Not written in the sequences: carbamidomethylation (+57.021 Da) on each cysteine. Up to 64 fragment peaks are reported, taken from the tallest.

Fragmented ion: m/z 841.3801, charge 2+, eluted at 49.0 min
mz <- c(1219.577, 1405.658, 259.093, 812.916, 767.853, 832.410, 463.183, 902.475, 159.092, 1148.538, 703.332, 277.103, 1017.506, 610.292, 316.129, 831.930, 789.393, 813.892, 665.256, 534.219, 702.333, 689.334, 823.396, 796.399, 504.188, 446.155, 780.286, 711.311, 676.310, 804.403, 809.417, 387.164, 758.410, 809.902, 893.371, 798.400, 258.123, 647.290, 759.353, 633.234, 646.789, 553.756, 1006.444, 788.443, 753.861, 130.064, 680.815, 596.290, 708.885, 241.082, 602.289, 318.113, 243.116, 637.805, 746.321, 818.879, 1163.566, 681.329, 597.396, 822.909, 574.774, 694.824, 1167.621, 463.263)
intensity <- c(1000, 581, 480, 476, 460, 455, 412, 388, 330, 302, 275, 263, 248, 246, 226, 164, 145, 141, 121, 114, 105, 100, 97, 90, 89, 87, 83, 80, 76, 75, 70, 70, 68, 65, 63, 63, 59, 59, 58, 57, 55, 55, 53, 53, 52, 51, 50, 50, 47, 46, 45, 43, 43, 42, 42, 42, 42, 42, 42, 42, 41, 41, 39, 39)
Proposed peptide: FNREELLDMAWEE
Reliability: 99%
Modifications: none | Molecular formula: C74H108N18O25S | Monoisotopic mass: 1680.7454 Da | Mass error: +0.2 ppm | Share of listed intensity explained: 65% | Cleavages seen: 8 of 12 | Precursor neutral mass: 1680.746 Da
Ions assigned: 159.09 is immonium W, 258.12 is internal AW, 259.09 is y2-H2O, 277.10 is y2, 316.13 is internal WE, 318.11 is internal DMA, 387.16 is internal AWE, 463.18 is y3, 504.19 is internal DMAW, 534.22 is y4, 574.77 is b9^2, 610.29 is b10^2, 665.26 is y5, 676.31 is b5, 694.82 is b11-NH3^2, 703.33 is b11^2, 767.85 is b12^2, 780.29 is y6, 789.39 is b6, 893.37 is y7, 902.48 is b7, 1017.51 is b8, 1148.54 is b9, 1219.58 is b10, 1405.66 is b11

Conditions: Recorded for this sample: run type: standard. MS2 fragmentation method: HCD. Source: synthetic peptides.